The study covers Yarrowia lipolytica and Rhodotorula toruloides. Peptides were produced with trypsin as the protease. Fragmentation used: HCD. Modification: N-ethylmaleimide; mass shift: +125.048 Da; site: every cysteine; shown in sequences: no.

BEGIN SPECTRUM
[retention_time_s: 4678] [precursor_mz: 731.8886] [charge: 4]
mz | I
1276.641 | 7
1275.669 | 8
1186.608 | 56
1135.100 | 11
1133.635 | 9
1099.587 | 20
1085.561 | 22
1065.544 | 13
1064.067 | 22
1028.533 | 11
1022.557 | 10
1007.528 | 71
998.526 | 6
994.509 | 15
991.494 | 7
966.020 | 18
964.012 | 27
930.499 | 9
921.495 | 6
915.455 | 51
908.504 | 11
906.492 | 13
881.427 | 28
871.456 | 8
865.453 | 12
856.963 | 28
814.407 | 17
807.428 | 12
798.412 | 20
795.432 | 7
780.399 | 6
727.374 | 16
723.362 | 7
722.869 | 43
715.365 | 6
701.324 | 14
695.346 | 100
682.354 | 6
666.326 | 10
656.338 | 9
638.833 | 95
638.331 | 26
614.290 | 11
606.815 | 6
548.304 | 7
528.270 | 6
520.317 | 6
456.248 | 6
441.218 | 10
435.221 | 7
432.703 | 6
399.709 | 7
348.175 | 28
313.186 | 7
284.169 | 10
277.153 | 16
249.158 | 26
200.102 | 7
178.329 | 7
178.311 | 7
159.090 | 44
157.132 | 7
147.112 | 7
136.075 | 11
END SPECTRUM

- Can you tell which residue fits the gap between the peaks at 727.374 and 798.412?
  The spacing comes out at 71.038. That corresponds to alanine (A), residue mass 71.037.

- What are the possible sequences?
  IAQQSGAAALSDVVALHQVALWPANEHK (0.99)

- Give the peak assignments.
  147.112 -> y1, 284.169 -> y2, 200.102 -> y5^3, 695.346 -> y6, 348.175 -> y6^2, 881.427 -> y7, 441.218 -> y7^2, 994.509 -> y8, 1065.544 -> y9, 715.365 -> y12^2, 807.428 -> y14^2, 856.963 -> y15^2, 906.492 -> y16^2, 964.012 -> y17^2, 1007.528 -> y18^2, 1064.067 -> y19^2, 1099.587 -> y20^2, 1135.100 -> y21^2, 871.456 -> y25^3, 313.186 -> b3, 528.270 -> b5, 656.338 -> b7, 727.374 -> b8, 798.412 -> b9, 998.526 -> b11, 930.499 -> b19^2, 966.020 -> b20^2, 1022.557 -> b21^2, 432.703 -> y7-NH3^2, 638.331 -> b7-H2O, 780.399 -> b9-H2O, 921.495 -> b19-H2O^2, 157.132 -> a2, 159.090 -> imm(W)

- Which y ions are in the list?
  y1, y2, y5, y6, y7, y8, y9, y12, y14, y15, y16, y17, y18, y19, y20, y21 and y25.

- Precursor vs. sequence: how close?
  The calculated m/z comes out at 731.8899, for an error of -1.8 ppm.

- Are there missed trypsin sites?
  Zero missed sites.

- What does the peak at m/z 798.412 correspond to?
  The annotation at m/z 798.412 is b9, which stands for the first 9 residues (IAQQSGAAA), charge 1+.